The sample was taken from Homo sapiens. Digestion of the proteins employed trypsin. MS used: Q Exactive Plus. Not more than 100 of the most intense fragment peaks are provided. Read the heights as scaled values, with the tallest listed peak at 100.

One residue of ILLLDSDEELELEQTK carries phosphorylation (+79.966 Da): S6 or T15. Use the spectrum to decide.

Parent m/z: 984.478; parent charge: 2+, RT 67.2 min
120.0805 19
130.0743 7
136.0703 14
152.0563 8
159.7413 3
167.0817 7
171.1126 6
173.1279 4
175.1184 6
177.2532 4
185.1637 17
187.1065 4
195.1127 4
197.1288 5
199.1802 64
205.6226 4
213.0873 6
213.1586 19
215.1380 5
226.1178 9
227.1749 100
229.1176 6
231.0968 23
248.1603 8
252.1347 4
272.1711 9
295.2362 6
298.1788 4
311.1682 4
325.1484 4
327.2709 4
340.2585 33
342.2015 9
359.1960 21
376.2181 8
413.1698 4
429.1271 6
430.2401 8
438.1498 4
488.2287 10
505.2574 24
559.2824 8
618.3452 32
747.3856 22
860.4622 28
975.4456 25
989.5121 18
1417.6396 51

y4 at 505.2574, y5 at 618.3452 and y7 at 860.4622 can be explained by S6 but not by T15. Localized to S6: ILLLDS[Phospho]DEELELEQTK.

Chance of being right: 0.99
Identified fragments: y2 = 248.1603, y3 = 376.2181, y4 = 505.2574, y5 = 618.3452, y6 = 747.3856, y7 = 860.4622, y8 = 989.5121, b2 = 227.1749, b3 = 340.2585, y4-NH3 = 488.2287, y12-H3PO4 = 1417.6396, a2 = 199.1802, internal LD = 229.1176, internal LLD = 342.2015